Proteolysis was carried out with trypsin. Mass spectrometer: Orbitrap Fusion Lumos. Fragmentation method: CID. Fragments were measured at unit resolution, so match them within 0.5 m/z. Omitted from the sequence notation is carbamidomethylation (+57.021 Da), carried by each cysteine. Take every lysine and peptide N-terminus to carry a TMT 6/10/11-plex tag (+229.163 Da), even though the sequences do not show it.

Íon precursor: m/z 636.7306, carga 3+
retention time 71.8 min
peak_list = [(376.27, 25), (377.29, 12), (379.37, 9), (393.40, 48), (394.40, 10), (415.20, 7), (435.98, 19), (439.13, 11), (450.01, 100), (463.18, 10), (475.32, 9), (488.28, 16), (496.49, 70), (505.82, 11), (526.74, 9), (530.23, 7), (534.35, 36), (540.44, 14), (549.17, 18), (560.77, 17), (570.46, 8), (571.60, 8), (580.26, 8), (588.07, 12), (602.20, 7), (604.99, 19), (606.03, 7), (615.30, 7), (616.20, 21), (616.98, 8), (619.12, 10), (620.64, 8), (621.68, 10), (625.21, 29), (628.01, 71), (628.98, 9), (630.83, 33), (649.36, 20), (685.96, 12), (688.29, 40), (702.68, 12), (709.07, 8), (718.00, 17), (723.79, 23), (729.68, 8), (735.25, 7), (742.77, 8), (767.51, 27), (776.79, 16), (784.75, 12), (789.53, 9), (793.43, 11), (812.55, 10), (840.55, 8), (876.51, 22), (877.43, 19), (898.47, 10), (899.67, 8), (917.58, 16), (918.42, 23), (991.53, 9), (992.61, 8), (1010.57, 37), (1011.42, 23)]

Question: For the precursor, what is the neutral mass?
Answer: It comes to 1907.170 Da, via (m/z − 1.00728) × 3.

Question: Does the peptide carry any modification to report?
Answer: No, none.

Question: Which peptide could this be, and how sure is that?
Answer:
* VKVLPTYDASK | 0.99

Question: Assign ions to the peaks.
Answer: {"450.01": "b4++", "393.40": "b3++", "688.29": "b8++", "1010.57": "y7", "534.35": "y3", "376.27": "y1", "1011.42": "y7 13C", "723.79": "b9++", "649.36": "y4", "549.17": "b6++", "505.82": "y7++", "463.18": "y2", "812.55": "y5"}

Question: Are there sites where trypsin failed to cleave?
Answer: The sequence shows 1: after K2.

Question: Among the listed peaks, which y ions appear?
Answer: y1, y2, y3, y4, y5 and y7.